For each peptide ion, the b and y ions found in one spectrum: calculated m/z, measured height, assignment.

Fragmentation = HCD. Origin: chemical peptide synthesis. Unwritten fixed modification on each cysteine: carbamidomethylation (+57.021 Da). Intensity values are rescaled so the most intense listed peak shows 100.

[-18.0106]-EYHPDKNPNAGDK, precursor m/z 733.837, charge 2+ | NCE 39
147.113/23 <y1>
262.140/18 <y2>
301.151/1 <y6++>
319.161/29 <y3>
358.172/3 <y7++>
390.198/31 <y4>
412.162/100 <b3>
433.693/1 <b7++>
482.220/2 <b8++>
504.241/12 <y5>
509.214/3 <b4>
528.259/6 <y10++>
596.789/2 <y11++>
601.294/91 <y6>
624.241/17 <b5>
715.337/19 <y7>
752.336/10 <b6>
843.432/15 <y8>
866.379/10 <b7>
958.459/9 <y9>
963.432/2 <b8>
1055.512/43 <y10>
1077.475/2 <b9>
1148.512/2 <b10>

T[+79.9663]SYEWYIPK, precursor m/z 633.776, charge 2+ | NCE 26
147.113/8 <y1>
244.166/100 <y2>
357.250/12 <y3>
432.117/3 <b3>
499.753/12 <y7++>
520.313/8 <y4>
706.392/33 <y5>
835.435/57 <y6>
998.498/20 <y7>
1085.530/27 <y8>

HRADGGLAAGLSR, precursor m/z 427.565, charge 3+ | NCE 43
147.587/8 <b2++>
175.119/100 <y1>
240.619/19 <b4++>
252.150/5 <y5++>
262.151/19 <y2>
269.130/14 <b5++>
294.167/18 <b2>
297.641/17 <b6++>
344.211/3 <y7++>
375.235/8 <y3>
432.257/54 <y4>
480.231/32 <b4>
503.294/33 <y5>
537.253/11 <b5>
574.331/23 <y6>
594.274/71 <b6>
707.358/9 <b7>
778.395/3 <b8>

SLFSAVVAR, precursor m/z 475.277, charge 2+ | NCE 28
175.119/3 <y1>
201.123/46 <b2>
246.156/4 <y2>
345.224/13 <y3>
348.192/8 <b3>
375.219/13 <y7++>
435.224/2 <b4>
444.293/23 <y4>
506.261/1 <b5>
515.330/35 <y5>
602.362/77 <y6>
749.430/100 <y7>

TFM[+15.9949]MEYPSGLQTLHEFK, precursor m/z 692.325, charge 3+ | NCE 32
147.113/17 <y1>
249.123/36 <b2>
294.181/35 <y2>
387.711/2 <y6++>
396.159/32 <b3>
423.224/13 <y3>
508.282/4 <y8++>
527.199/5 <b4>
536.793/6 <y9++>
560.283/39 <y4>
580.309/10 <y10++>
628.835/100 <y11++>
656.242/10 <b5>
673.367/18 <y5>
710.367/57 <y12++>
774.414/41 <y6>
774.888/7 <y13++>
819.305/9 <b6>
840.409/15 <y14++>
902.473/28 <y7>
913.926/8 <y15++>
1015.557/8 <y8>
1072.579/19 <y9>
1159.611/23 <y10>
1256.663/88 <y11>
1419.727/12 <y12>
1548.769/4 <y13>

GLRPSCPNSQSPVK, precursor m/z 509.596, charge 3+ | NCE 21
147.113/6 <y1>
171.113/4 <b2>
323.182/4 <y6++>
327.214/10 <b3>
336.168/35 <b6++>
343.234/6 <y3>
384.695/8 <b7++>
428.730/100 <y8++>
430.266/11 <y4>
441.716/20 <b8++>
485.232/12 <b9++>
508.745/3 <y9++>
511.299/11 <b5>
549.261/3 <b10++>
558.325/11 <y5>
592.777/6 <b11++>
600.788/6 <y11++>
641.304/1 <b12++>
645.357/45 <y6>
671.329/98 <b6>
678.838/9 <y12++>
690.838/2 <b13++>
759.400/12 <y7>
856.452/47 <y8>
882.425/2 <b8>

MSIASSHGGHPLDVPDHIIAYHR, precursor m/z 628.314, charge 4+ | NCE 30
175.119/20 <y1>
219.080/40 <b2>
332.164/5 <b3>
455.256/20 <y7++>
475.241/10 <y3>
515.944/15 <y13+++>
546.278/30 <y4>
561.296/35 <y9++>
580.270/25 <b17+++>
610.830/40 <y10++>
659.362/100 <y5>
674.342/10 <y18+++>
703.352/35 <y19+++>
727.031/85 <y20+++>
764.726/30 <y21+++>
772.446/15 <y6>
773.412/40 <y13++>
793.737/40 <y22+++>
801.372/25 <b16++>
869.902/15 <b17++>
898.963/5 <y16++>
909.505/15 <y7>
965.426/5 <b10>
1121.585/15 <y9>

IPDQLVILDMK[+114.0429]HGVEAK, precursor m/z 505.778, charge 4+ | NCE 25
147.113/6 <y1>
211.144/1 <b2>
218.150/9 <y2>
347.193/2 <y3>
414.548/11 <y10+++>
441.743/4 <y7++>
452.243/12 <y11+++>
454.230/24 <b4>
485.266/3 <y12+++>
503.282/6 <y5>
507.263/14 <y8++>
564.777/63 <y9++>
567.314/54 <b5>
621.319/100 <y10++>
636.340/55 <y16+++>
640.341/7 <y6>
666.382/49 <b6>
677.861/93 <y11++>
727.395/18 <y12++>
779.466/18 <b7>
783.937/4 <y13++>
847.967/3 <y14++>
882.479/3 <y7>
905.480/2 <y15++>
1013.520/1 <y8>
1128.547/2 <y9>
1138.618/2 <b10>